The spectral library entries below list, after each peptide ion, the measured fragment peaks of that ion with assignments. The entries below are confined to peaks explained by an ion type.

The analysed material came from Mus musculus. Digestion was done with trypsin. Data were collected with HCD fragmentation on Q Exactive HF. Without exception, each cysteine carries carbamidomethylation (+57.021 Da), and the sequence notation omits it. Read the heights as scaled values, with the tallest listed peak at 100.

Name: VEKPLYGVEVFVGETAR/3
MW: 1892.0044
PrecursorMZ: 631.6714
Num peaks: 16
120.080 67 immonium F
136.075 38 immonium Y
175.118 37 y1
201.122 21 a2
229.117 14 b2
347.202 13 y3
476.245 11 y4
508.275 7 b9^2
533.266 100 y5
659.333 11 int PLYGVE
779.402 65 y7
787.432 22 b7
878.471 21 y8
1007.509 14 y9
1015.536 28 b9
1114.615 8 b10
Confidence: high

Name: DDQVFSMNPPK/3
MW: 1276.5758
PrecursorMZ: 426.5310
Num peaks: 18
120.080 100 immonium F
129.102 24 y1-H2O
130.086 8 y1-NH3
147.112 13 y1
171.112 5 y3^2
203.065 7 a2
217.096 5 int FS-H2O
226.154 5 y2-H2O
231.060 11 b2
235.106 5 int FS
244.091 5 int DQ
244.164 29 y2
341.217 54 y3
359.118 32 b3
438.233 7 y4-NH3
455.259 12 y4
458.186 11 b4
673.331 13 y6
Confidence: high

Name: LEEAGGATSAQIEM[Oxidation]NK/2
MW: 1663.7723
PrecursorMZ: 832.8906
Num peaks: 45
129.102 15 y1-H2O
147.112 12 y1
155.081 12 int AT-H2O
172.107 9 int AQ-CO
173.091 10 int AT
183.076 14 int EA-H2O
186.086 6 int AGG
200.102 12 int AQ
201.086 13 int EA
215.138 73 a2
241.081 12 int EE-H2O
243.132 100 b2
259.091 21 int EE
261.154 13 y2
269.122 6 int SAQ-H2O
287.133 5 int SAQ
312.117 19 int EEA-H2O
330.127 17 int EEA
372.175 42 b3
408.189 22 y3
443.212 9 b4
473.234 10 y4-CH4SO
519.219 8 y4-H2O
537.232 36 y4
586.318 6 y5-CH4SO
628.291 5 b7
650.316 25 y5
761.349 8 y6-NH3
778.374 16 y6
785.413 8 y7-CH4SO
849.410 19 y7
872.444 14 y8-CH4SO
936.442 36 y8
973.492 20 y9-CH4SO
1037.489 43 y9
1044.528 7 y10-CH4SO
1101.553 10 y11-CH4SO
1108.526 15 y10
1158.570 25 y12-CH4SO
1165.547 21 y11
1222.569 44 y12
1229.607 12 y13-CH4SO
1293.605 20 y13
1358.649 6 y14-CH4SO
1422.646 12 y14
Confidence: high

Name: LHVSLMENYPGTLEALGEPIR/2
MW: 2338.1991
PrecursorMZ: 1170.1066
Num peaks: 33
136.075 16 immonium Y
175.118 19 y1
209.139 5 int HV-CO
223.154 12 a2
237.133 7 int HV
251.149 100 b2
350.217 56 b3
385.254 24 y3
419.238 13 b4-H2O
437.249 24 b4
522.338 8 a5
532.322 21 b5-H2O
550.332 19 b5
571.317 11 y5
681.373 16 b6
684.404 5 y6
755.439 12 y7
810.416 14 b7
884.480 8 y8
924.455 17 b8
997.569 5 y9
1059.522 8 a9
1087.520 26 b9
1113.559 7 y20^2
1235.649 5 y12-NH3
1252.684 99 y12
1415.748 22 y13
1529.790 25 y14
1658.832 25 y15
1789.873 30 y16
1902.954 11 y17
1989.989 27 y18
2089.063 13 y19
Confidence: high